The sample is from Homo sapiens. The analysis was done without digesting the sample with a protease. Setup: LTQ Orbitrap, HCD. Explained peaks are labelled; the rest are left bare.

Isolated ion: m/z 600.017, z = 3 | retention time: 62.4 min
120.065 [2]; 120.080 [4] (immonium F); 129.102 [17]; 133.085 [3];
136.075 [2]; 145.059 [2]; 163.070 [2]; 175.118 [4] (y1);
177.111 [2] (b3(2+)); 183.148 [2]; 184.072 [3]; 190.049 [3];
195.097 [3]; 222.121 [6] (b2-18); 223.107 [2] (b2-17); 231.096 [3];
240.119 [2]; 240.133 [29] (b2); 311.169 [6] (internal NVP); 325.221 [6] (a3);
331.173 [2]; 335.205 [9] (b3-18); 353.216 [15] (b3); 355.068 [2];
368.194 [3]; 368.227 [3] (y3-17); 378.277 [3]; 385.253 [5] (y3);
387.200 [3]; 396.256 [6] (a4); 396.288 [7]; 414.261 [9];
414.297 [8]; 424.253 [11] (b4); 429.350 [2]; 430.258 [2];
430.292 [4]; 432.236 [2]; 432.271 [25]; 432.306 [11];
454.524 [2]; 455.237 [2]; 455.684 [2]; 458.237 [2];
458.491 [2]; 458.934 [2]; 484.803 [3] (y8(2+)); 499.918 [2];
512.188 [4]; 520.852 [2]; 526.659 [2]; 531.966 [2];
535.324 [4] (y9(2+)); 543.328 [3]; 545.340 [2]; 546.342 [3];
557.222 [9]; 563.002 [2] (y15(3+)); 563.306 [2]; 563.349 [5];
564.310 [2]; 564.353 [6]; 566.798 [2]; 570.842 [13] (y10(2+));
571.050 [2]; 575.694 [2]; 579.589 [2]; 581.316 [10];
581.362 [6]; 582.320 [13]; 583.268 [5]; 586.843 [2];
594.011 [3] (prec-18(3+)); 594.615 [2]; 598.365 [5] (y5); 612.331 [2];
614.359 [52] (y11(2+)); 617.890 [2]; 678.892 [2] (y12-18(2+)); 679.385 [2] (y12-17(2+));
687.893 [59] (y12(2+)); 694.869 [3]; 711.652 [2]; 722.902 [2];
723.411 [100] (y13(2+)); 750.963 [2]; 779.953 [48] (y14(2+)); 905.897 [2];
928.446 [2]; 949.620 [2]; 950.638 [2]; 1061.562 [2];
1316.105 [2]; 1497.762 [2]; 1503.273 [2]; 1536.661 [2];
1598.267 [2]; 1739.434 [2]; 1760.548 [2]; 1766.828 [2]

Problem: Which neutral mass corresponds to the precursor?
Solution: The m/z less the proton mass (1.00728), all multiplied by 3, is 1797.029 Da.

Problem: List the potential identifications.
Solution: [Gln->pyro-Glu]-QKIAFSATRTINVPLR
Probability: 99%